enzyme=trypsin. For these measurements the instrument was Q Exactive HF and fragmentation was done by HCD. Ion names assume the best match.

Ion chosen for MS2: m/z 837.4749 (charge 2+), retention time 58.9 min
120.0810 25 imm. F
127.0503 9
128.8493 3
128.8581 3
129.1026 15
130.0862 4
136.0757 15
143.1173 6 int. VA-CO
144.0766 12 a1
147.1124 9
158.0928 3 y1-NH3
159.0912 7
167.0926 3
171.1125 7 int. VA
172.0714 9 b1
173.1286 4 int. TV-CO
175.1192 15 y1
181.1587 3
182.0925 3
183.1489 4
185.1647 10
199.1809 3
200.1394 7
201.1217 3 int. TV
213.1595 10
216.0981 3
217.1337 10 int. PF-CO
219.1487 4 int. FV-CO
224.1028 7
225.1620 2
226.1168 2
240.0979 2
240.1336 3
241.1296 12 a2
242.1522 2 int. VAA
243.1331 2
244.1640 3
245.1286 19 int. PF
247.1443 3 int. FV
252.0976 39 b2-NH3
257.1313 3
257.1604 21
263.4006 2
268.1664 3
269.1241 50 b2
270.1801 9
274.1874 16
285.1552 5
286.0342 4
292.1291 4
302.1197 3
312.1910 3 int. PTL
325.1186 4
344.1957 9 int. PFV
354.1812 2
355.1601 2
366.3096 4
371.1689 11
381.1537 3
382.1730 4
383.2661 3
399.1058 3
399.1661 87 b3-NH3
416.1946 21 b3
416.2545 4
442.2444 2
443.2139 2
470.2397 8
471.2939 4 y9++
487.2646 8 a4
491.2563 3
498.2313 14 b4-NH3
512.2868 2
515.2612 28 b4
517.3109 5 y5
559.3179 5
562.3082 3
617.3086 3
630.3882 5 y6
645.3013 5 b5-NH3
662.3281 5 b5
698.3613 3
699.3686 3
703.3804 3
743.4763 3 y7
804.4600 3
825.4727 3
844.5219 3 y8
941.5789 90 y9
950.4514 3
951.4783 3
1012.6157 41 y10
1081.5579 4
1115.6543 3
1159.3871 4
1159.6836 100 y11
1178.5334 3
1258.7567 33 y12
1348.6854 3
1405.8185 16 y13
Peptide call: [+57.0215]-NPFVFAPTLLTVAAR
How sure: 40%
Competing matches: anything else (confidence 60%)